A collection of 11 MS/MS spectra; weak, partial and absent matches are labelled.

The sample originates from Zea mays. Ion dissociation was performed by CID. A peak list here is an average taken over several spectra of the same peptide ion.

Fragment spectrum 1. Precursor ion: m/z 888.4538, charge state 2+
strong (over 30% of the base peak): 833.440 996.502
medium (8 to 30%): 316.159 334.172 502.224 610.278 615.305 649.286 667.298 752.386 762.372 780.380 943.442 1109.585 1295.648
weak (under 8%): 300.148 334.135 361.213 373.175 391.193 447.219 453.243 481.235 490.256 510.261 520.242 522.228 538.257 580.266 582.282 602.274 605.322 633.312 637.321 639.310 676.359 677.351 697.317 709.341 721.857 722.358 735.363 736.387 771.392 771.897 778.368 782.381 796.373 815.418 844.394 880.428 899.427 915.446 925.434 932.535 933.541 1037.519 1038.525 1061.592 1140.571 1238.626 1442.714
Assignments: 361.213 -> y3; 490.256 -> y4; 637.321 -> y5; 736.387 -> y6; 833.440 -> y7; 996.502 -> y8; 1109.585 -> y9; 1238.626 -> y10; 1295.648 -> y11; 1442.714 -> y12; 721.857 -> y12 2+; 771.392 -> y13 2+; 334.172 -> b3; 481.235 -> b4; 538.257 -> b5; 667.298 -> b6; 780.380 -> b7; 943.442 -> b8; 316.159 -> b3-H2O; 520.242 -> b5-H2O; 649.286 -> b6-H2O; 762.372 -> b7-H2O; 925.434 -> b8-H2O; 453.243 -> a4; 510.261 -> a5; 639.310 -> a6; 752.386 -> a7; 915.446 -> a8; 300.148 -> int(GEL); 334.135 -> int(FGE); 391.193 -> int(SVFG); 447.219 -> int(FGEL); 722.358 -> y12 2+ isotope; 771.897 -> y13 2+ isotope
First choice: FSVFGELYPVFESVR (prob. 0.99)
Cleavages seen: 11 of 14

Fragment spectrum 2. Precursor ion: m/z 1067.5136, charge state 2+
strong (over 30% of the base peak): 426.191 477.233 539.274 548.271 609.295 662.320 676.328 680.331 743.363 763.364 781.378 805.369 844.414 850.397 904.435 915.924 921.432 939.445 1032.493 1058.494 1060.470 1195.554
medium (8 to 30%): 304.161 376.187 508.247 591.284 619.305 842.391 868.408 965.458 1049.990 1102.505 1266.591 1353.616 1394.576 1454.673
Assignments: 376.187 -> y4; 477.233 -> y5; 548.271 -> y6; 619.305 -> y7; 676.328 -> y8; 805.369 -> y9; 904.435 -> y10; 1032.493 -> y11; 1195.554 -> y12; 1266.591 -> y13; 1353.616 -> y14; 1454.673 -> y15; 842.391 -> y18 2+; 915.924 -> y19 2+; 965.458 -> y20 2+; 304.161 -> b3; 508.247 -> b5; 609.295 -> b6; 680.331 -> b7; 781.378 -> b8; 868.408 -> b9; 939.445 -> b10; 1102.505 -> b11; 591.284 -> b6-H2O; 662.320 -> b7-H2O; 850.397 -> b9-H2O; 921.432 -> b10-H2O; 1058.494 -> precursor-H2O 2+
First choice: GFVFGTATSAYQVEGAATSGGR (prob. 0.99)
Cleavages seen: 17 of 21

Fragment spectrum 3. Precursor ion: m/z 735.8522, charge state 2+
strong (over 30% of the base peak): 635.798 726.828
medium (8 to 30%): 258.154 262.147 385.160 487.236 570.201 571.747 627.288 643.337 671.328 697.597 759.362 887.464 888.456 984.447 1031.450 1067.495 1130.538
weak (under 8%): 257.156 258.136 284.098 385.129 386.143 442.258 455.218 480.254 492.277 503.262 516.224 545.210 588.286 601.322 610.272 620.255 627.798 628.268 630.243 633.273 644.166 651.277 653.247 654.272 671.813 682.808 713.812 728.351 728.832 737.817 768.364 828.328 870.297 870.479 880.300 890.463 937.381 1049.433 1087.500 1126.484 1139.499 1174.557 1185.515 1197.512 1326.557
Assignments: 487.236 -> y4; 643.337 -> y5; 887.464 -> y7; 635.798 -> y11 2+; 671.328 -> y12 2+; 828.328 -> b8; 984.447 -> b9; 257.156 -> y2-H2O; 258.136 -> y2-NH3; 627.288 -> y11-NH3 2+; 654.272 -> b12-NH3 2+; 726.828 -> precursor-H2O 2+; 627.798 -> y11-NH3 2+ isotope; 888.456 -> y7 isotope
First choice: EAPGNDPFRPDQK (prob. 0.90)
Cleavages seen: 5 of 12

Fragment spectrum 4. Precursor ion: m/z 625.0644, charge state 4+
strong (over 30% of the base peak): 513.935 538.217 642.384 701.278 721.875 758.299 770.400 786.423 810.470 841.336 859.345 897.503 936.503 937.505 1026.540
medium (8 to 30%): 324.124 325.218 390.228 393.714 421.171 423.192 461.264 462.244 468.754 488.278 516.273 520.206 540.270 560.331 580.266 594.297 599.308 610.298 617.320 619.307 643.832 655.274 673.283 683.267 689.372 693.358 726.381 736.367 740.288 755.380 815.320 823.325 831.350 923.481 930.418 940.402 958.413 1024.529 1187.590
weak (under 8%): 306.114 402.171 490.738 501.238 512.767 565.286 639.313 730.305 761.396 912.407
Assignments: 390.228 -> y4; 461.264 -> y5; 560.331 -> y6; 689.372 -> y7; 786.423 -> y8; 393.714 -> y8 2+; 923.481 -> y9; 462.244 -> y9 2+; 1024.529 -> y10; 512.767 -> y10 2+; 1187.590 -> y11; 594.297 -> y11 2+; 643.832 -> y12 2+; 693.358 -> y13 2+; 721.875 -> y14 2+; 770.400 -> y15 2+; 513.935 -> y15 3+; 324.124 -> b3; 423.192 -> b4; 538.217 -> b5; 701.278 -> b6; 758.299 -> b7; 859.345 -> b8; 958.413 -> b9; 761.396 -> y15-H2O 2+; 306.114 -> b3-H2O; 520.206 -> b5-H2O; 683.267 -> b6-H2O; 740.288 -> b7-H2O; 841.336 -> b8-H2O; 421.171 -> b8-H2O 2+; 940.402 -> b9-H2O; 673.283 -> a6; 730.305 -> a7; 831.350 -> a8; 930.418 -> a9; 402.171 -> int(YTH); 501.238 -> int(VYTH); 516.273 -> int(PGVVY); 617.320 -> int(PGVVYT)
First choice: EGHVDYGTVPGVVYTHPEVASVGK (prob. 0.99)
Cleavages seen: 18 of 23

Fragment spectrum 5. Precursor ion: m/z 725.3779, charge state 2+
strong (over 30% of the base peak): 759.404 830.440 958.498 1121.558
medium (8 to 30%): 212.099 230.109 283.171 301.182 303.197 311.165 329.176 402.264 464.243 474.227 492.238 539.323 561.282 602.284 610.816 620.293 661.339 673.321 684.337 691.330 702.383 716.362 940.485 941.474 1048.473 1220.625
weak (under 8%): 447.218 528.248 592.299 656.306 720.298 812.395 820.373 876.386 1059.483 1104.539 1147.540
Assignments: 303.197 -> y3; 402.264 -> y4; 539.323 -> y5; 702.383 -> y6; 759.404 -> y7; 830.440 -> y8; 958.498 -> y9; 1121.558 -> y10; 561.282 -> y10 2+; 1220.625 -> y11; 610.816 -> y11 2+; 661.339 -> y12 2+; 230.109 -> b3; 329.176 -> b4; 492.238 -> b5; 620.293 -> b6; 691.330 -> b7; 1048.473 -> b10; 1147.540 -> b11; 941.474 -> y9-NH3; 1104.539 -> y10-NH3; 212.099 -> b3-H2O; 311.165 -> b4-H2O; 474.227 -> b5-H2O; 602.284 -> b6-H2O; 673.321 -> b7-H2O; 301.182 -> a4; 464.243 -> a5; 592.299 -> a6; 716.362 -> precursor-H2O 2+
First choice: GATVYQAGYHVGVK (prob. 0.99)
Cleavages seen: 10 of 13

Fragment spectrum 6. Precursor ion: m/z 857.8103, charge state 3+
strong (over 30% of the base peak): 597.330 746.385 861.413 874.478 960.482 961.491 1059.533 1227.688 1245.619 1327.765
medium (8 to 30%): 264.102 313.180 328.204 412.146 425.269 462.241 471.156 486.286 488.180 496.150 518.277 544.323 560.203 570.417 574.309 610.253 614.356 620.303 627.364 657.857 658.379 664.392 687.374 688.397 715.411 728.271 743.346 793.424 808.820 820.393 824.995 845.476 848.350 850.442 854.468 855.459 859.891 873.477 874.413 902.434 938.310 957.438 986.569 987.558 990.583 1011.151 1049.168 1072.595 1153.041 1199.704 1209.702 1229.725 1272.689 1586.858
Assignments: 746.385 -> y6; 861.413 -> y7; 960.482 -> y8; 1059.533 -> y9; 1245.619 -> y10; 793.424 -> y13 2+; 574.309 -> b5; 873.477 -> b7; 986.569 -> b8; 1227.688 -> b10; 855.459 -> b7-H2O; 1209.702 -> b10-H2O; 845.476 -> a7; 1199.704 -> a10; 488.180 -> int(DWW); 961.491 -> y8 isotope; 987.558 -> b8 isotope
First choice: FLAELLWLQLVWVVDWWAGVK (prob. 0.90)
Cleavages seen: 9 of 20

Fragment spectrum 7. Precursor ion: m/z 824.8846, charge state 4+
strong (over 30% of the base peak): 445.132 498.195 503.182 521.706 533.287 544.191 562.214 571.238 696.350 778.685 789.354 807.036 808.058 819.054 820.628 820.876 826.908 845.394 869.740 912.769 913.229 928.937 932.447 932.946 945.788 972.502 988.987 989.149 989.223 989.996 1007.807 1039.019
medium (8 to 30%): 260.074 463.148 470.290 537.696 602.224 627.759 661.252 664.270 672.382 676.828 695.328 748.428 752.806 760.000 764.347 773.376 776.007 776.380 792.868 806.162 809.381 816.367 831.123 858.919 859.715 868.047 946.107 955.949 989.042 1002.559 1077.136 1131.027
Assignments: 533.287 -> y5; 696.350 -> y6; 858.919 -> y15 2+; 932.447 -> y16 2+; 988.987 -> y17 2+; 463.148 -> b4; 562.214 -> b5; 776.007 -> b21 3+; 792.868 -> y14-NH3 2+; 445.132 -> b4-H2O; 544.191 -> b5-H2O; 820.628 -> precursor-NH3 4+; 820.876 -> precursor-NH3 4+ isotope; 932.946 -> y16 2+ isotope
First choice: EM[+15.9949]GEVEGQSEEVIFDHLHATAFQYTSLGR (prob. 0.90)
Cleavages seen: 8 of 28

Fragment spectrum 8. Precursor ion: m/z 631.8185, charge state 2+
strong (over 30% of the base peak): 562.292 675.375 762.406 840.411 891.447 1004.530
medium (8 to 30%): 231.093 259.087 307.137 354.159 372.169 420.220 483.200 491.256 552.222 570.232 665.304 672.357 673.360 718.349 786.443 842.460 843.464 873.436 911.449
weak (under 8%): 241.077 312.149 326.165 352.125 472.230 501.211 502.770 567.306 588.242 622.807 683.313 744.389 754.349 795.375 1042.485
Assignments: 307.137 -> y2; 420.220 -> y3; 491.256 -> y4; 562.292 -> y5; 675.375 -> y6; 762.406 -> y7; 891.447 -> y8; 1004.530 -> y9; 502.770 -> y9 2+; 259.087 -> b2; 372.169 -> b3; 501.211 -> b4; 588.242 -> b5; 744.389 -> y7-H2O; 873.436 -> y8-H2O; 241.077 -> b2-H2O; 354.159 -> b3-H2O; 483.200 -> b4-H2O; 570.232 -> b5-H2O; 683.313 -> b6-H2O; 754.349 -> b7-H2O; 231.093 -> a2; 622.807 -> precursor-H2O 2+
First choice: EELESIAALC[+57.0215]K (prob. 0.99)
Cleavages seen: 8 of 10

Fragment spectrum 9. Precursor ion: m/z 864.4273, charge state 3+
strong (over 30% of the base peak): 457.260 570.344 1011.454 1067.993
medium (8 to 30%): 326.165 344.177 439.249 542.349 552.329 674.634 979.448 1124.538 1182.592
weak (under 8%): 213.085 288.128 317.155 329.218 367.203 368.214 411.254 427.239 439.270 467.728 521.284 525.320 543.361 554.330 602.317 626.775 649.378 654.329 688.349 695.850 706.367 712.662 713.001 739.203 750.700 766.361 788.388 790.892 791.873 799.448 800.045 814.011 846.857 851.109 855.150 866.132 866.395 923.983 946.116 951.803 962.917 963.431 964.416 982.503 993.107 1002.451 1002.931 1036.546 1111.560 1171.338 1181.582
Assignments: 766.361 -> y6; 962.917 -> y15 2+; 1011.454 -> y16 2+; 1067.993 -> y17 2+; 1124.538 -> y18 2+; 344.177 -> b3; 457.260 -> b4; 570.344 -> b5; 979.448 -> y16-CH4SO 2+; 1002.451 -> y16-H2O 2+; 1002.931 -> y16-NH3 2+; 213.085 -> b2-H2O; 326.165 -> b3-H2O; 439.249 -> b4-H2O; 552.329 -> b5-H2O; 649.378 -> b6-H2O; 542.349 -> a5; 543.361 -> a5 isotope; 963.431 -> y15 2+ isotope
First choice: ETILLPGC[+57.0215]DYNHWLIVM[+15.9949]EFPK (prob. 0.90)
Cleavages seen: 5 of 20

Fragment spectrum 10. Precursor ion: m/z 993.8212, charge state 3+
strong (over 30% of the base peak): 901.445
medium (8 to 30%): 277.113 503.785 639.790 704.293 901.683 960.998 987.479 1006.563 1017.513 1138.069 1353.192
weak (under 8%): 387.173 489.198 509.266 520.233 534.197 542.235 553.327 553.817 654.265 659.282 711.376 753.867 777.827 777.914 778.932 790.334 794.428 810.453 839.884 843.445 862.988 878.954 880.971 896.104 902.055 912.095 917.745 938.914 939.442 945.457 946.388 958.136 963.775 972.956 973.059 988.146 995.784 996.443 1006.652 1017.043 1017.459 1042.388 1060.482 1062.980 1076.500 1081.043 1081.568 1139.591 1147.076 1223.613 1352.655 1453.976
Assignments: 711.376 -> y7; 810.453 -> y8; 1006.563 -> y10; 503.785 -> y10 2+; 553.327 -> y11 2+; 777.914 -> y15 2+; 843.445 -> y16 2+; 878.954 -> y17 2+; 1017.043 -> y19 2+; 1081.043 -> y20 2+; 1223.613 -> y23 2+; 277.113 -> b2; 534.197 -> b4; 704.293 -> b6; 1060.482 -> b9; 988.146 -> precursor-NH3 3+; 520.233 -> int(N[+0.9840]QLY)
First choice: FEPC[+57.0215]GLN[+0.9840]QLYAMQYGTVPVVHATGGLR (prob. 0.80); alternatively FEPC[+57.0215]GLNQ[+0.9840]LYAMQYGTVPVVHATGGLR (prob. 0.20)

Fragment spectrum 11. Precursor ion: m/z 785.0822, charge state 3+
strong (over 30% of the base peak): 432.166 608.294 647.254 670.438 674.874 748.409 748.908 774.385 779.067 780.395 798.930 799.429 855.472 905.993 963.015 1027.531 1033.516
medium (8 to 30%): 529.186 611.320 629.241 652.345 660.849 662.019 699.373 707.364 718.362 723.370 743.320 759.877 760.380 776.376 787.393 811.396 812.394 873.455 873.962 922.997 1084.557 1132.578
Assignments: 1033.516 -> y9; 1132.578 -> y10; 759.877 -> y14 2+; 873.455 -> y16 2+; 922.997 -> y17 2+; 608.294 -> b5; 707.364 -> b6; 611.320 -> b11 2+; 660.849 -> b12 2+; 718.362 -> b13 2+; 811.396 -> b15 2+; 652.345 -> b12-NH3 2+; 779.067 -> precursor-H2O 3+; 760.380 -> y14 2+ isotope; 873.962 -> y16 2+ isotope
First choice: EELHVVKPTTSVDDALEMLVK (prob. 0.90)
Cleavages seen: 8 of 20